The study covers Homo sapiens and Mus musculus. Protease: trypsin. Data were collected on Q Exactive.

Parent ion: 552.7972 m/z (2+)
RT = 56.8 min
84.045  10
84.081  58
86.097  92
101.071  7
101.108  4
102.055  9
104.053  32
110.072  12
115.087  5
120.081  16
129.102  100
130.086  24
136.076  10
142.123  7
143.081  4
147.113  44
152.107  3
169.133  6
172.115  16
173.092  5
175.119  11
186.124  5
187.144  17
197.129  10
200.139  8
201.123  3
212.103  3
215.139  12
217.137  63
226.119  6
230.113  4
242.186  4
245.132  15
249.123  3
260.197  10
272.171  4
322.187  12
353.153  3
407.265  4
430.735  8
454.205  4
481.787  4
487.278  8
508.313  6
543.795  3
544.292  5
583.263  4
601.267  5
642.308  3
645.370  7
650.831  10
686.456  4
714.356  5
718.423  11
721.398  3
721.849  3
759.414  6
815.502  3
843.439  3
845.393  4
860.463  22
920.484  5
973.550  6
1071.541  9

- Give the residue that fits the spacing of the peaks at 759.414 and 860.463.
  Gap of 101.049 observed, consistent with residue mass 101.048 for threonine (T).

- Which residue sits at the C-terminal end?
  K = lysine.

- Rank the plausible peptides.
  MLTNHTFIK
Assignment confidence: very high, 99%
Not ruled out: none in contention

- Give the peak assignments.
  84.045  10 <none>
84.081  58 <immonium K-NH3>
86.097  92 <immonium L/I>
101.071  7 <none>
101.108  4 <immonium K>
102.055  9 <none>
104.053  32 <immonium M>
110.072  12 <immonium H>
115.087  5 <none>
120.081  16 <immonium F>
129.102  100 <y1-H2O>
130.086  24 <y1-NH3>
136.076  10 <none>
142.123  7 <none>
143.081  4 <none>
147.113  44 <y1>
152.107  3 <none>
169.133  6 <none>
172.115  16 <none>
173.092  5 <none>
175.119  11 <none>
186.124  5 <none>
187.144  17 <int LT-CO>
197.129  10 <int LT-H2O>
200.139  8 <none>
201.123  3 <none>
212.103  3 <none>
215.139  12 <int LT>
217.137  63 <a2>
226.119  6 <none>
230.113  4 <none>
242.186  4 <y2-H2O>
245.132  15 <b2>
249.123  3 <int TF>
260.197  10 <y2>
272.171  4 <none>
322.187  12 <none>
353.153  3 <none>
407.265  4 <y3>
430.735  8 <y7(2+)>
454.205  4 <int TNHT>
481.787  4 <none>
487.278  8 <y8(2+)>
508.313  6 <y4>
543.795  3 <p-H2O(2+)>
544.292  5 <none>
583.263  4 <none>
601.267  5 <none>
642.308  3 <none>
645.370  7 <y5>
650.831  10 <none>
686.456  4 <none>
714.356  5 <none>
718.423  11 <none>
721.398  3 <none>
721.849  3 <none>
759.414  6 <y6>
815.502  3 <none>
843.439  3 <y7-NH3>
845.393  4 <b7>
860.463  22 <y7>
920.484  5 <none>
973.550  6 <y8>
1071.541  9 <none>

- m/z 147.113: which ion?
  The annotation at m/z 147.113 is y1, which stands for the last residue (K), charge 1+.

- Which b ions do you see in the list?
  b2 and b7.

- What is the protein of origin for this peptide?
  Dual specificity mitogen-activated protein kinase kinase 2 (MAP2K2, P36507, Homo sapiens), residues 362 to 370.

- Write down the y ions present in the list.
  y1, y2, y3, y4, y5, y6, y7 and y8.